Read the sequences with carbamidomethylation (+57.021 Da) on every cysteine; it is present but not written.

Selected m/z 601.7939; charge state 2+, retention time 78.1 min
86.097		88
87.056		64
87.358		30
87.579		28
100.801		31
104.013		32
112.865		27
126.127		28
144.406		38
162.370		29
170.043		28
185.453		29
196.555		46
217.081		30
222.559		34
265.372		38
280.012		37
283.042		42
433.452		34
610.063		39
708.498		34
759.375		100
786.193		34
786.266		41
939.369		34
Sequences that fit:
- DTNIPSDVWR	toss-up
Precursor neutral mass: 1201.573 Da
Ion assignments: 86.097 = imm(L/I), 87.056 = imm(N), 217.081 = b2, 759.375 = y6

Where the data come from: The sample is from Sparus aurata. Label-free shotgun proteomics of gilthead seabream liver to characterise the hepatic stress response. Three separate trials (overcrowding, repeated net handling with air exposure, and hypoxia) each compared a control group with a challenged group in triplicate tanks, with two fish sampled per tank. Sample details: material: liver; trial: net handling; time: 45 days. The proteins had been digested by trypsin. Spectra were acquired on Q Exactive.